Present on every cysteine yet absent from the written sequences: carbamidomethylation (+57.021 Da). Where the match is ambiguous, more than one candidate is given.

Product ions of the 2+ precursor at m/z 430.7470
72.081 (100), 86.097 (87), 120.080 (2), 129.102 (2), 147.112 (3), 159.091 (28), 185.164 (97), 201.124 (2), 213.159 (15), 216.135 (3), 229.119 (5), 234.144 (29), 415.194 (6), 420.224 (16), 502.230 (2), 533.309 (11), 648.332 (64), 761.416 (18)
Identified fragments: 72.081 imm V; 185.164 a2; 86.097 imm L/I; 648.332 y5; 234.144 y2; 159.091 imm W; 761.416 y6; 420.224 y3; 213.159 b2; 533.309 y4; 415.194 internal DLW; 229.119 internal ID; 147.112 y1; 216.135 y2-18; 129.102 y1-18; 201.124 internal ID-28; 502.230 internal DLWS
Putative peptide: VIDLWSK
Confidence in the match: 99%
Molecular formula: C41H65N9O11 | Calculated mass: 859.4804 Da | Error: -1.1 ppm | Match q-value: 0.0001 | Protein match: DNA-directed RNA polymerase subunit beta' (rpoC, Q88QP1) | Organism: Pseudomonas putida

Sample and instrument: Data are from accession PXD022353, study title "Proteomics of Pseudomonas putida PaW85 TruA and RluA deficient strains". This one is from Pseudomonas putida KT2440. Sample details: strain: PaW85 (KT2440 isogenic); material: whole cells; genotype: wild type; medium: M9 glucose + casamino acids; time: mid-log phase. Protease used: trypsin. Instrument = LTQ Orbitrap XL.